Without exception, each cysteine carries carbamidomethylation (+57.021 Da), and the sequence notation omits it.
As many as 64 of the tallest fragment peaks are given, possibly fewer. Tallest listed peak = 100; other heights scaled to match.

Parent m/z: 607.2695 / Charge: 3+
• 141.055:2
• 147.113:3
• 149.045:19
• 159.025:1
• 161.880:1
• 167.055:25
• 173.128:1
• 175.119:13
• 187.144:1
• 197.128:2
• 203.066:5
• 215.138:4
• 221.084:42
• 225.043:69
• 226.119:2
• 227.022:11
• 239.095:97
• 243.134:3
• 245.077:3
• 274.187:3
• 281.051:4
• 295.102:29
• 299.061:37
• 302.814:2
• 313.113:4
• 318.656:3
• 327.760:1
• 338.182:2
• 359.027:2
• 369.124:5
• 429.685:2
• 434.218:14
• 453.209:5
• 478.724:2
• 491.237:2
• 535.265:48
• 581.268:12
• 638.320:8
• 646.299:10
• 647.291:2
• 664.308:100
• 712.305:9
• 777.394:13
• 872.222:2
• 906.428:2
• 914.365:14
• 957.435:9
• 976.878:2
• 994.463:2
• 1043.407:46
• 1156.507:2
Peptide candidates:
1. SIHDQMSDEIETCVR (very strong)
Mods: only the fixed ones
Theoretical neutral mass: 1818.7876 Da
Precursor error: -0.5 ppm
Matched intensity: 44%
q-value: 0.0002
Species: Caenorhabditis elegans
Measured neutral mass: 1818.787 Da
Fragment matches: 173.128 (a2), 175.119 (y1), 203.066 (int. SD), 215.138 (int. EI-CO), 243.134 (int. EI), 245.077 (int. DE), 274.187 (y2), 338.182 (b3), 434.218 (y3), 453.209 (b4), 535.265 (y4), 581.268 (b5), 646.299 (y5-H2O), 664.308 (y5), 712.305 (b6), 777.394 (y6), 906.428 (y7), 914.365 (b8), 1043.407 (b9)

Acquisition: This sample is of Caenorhabditis elegans origin. Sample details: material: whole worm lysate, RNA bait pulldown; time: gravid adult; medium: NGM plates with E. coli HB101. The proteins underwent trypsin digestion. Run on Q Exactive. The software merged each recognised isotope cluster into one peak at charge 1.